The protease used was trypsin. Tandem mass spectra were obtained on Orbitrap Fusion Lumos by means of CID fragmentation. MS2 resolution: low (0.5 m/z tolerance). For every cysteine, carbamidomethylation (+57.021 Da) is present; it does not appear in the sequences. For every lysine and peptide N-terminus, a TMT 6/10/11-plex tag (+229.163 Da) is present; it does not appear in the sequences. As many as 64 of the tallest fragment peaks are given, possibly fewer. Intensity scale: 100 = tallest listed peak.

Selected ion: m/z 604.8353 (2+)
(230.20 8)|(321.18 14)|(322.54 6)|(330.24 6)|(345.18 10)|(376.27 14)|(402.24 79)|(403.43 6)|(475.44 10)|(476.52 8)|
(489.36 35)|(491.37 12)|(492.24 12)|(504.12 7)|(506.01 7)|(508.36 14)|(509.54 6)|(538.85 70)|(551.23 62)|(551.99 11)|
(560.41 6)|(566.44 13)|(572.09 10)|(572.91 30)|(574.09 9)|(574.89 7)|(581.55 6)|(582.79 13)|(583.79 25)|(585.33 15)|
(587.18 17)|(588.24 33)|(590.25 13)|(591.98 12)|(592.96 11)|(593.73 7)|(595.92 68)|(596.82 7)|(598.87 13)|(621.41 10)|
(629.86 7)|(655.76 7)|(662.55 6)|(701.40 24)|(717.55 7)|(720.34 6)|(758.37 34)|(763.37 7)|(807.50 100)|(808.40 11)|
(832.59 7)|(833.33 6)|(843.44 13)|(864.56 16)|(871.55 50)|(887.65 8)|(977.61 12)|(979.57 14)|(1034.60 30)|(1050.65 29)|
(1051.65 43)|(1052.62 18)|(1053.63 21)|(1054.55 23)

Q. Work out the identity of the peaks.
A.
508.36: y4
621.41: y5 +I
807.50: y6 +W
402.24: b2 +GD
588.24: b3 +W
701.40: b4 +I
758.37: b5 +G
871.55: b6 +L
1034.60: b7 +Y
321.18: y2-NH3
560.41: a3
595.92: p-H2O²⁺
403.43: b2 13C
509.54: y4 13C
808.40: y6 13C

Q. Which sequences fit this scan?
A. GDWIGLYR
How sure: 90%
Other possibilities: GDWLGLYR - 10%

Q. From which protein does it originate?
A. Protein DENND6A (DENND6A, Q8IWF6), residues 499 to 506 (shared; other genes: 1).

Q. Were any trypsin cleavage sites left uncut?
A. There are none.

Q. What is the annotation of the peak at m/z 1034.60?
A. The ion b7 accounts for m/z 1034.60: the first 7 residues (GDWIGLY), charge 1+.

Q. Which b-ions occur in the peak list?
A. b2, b3, b4, b5, b6 and b7.